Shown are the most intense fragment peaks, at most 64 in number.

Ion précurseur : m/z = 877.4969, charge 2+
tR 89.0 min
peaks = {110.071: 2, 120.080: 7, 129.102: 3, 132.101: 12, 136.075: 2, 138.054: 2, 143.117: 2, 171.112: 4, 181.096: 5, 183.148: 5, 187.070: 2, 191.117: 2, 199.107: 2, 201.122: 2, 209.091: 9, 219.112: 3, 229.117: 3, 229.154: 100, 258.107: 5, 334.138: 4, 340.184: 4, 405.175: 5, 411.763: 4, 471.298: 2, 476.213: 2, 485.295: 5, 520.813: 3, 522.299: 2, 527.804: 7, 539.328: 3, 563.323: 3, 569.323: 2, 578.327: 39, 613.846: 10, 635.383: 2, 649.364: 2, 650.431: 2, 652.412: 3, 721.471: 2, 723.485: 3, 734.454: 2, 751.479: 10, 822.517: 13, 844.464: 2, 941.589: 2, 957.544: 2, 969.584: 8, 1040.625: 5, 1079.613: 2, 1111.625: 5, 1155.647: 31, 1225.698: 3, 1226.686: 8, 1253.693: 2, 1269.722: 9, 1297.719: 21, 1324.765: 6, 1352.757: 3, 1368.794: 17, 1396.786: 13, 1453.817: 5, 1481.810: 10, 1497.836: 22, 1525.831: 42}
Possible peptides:
- TPLARIVAFADAAVEPI | 99%
PTMs: none
Monoisotopic mass: 1752.9774 Da
Cleavages seen: 13 of 16
Source protein: Acetyl-CoA acetyltransferase, mitochondrial (ACAT1, P24752)
Position in protein: 307-323
Protein's organism: Homo sapiens
Neutral mass: 1752.979 Da
Annotated peaks: [(132.101, "y1"), (229.154, "y2"), (199.107, "b2"), (539.328, "b5"), (652.412, "b6"), (751.479, "b7"), (822.517, "b8"), (411.763, "b8 2+"), (969.584, "b9"), (485.295, "b9 2+"), (1040.625, "b10"), (520.813, "b10 2+"), (1155.647, "b11"), (578.327, "b11 2+"), (1226.686, "b12"), (613.846, "b12 2+"), (1297.719, "b13"), (649.364, "b13 2+"), (1396.786, "b14"), (1525.831, "b15"), (340.184, "y3-H2O"), (181.096, "b2-H2O"), (522.299, "b5-NH3"), (635.383, "b6-NH3"), (734.454, "b7-NH3"), (569.323, "b11-H2O 2+"), (171.112, "a2"), (723.485, "a7"), (941.589, "a9"), (1269.722, "a13"), (1368.794, "a14"), (1497.836, "a15"), (187.070, "int. AD"), (191.117, "int. AF-CO"), (201.122, "int. VE-CO"), (219.112, "int. AF"), (229.117, "int. VE"), (258.107, "int. ADA"), (334.138, "int. FAD"), (405.175, "int. AFAD"), (650.431, "int. PLARIV"), (120.080, "F immonium")]

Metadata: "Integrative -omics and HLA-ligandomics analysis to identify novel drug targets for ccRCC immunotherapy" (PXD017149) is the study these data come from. Sampled organism(s): Homo sapiens. The sample: material: tumor tissue; clinical group: clear cell renal cell carcinoma; extract: HLA class II peptides (Tü39 and L243 immunoprecipitation). No protease was added before measurement. Acquisition: HCD on LTQ Orbitrap.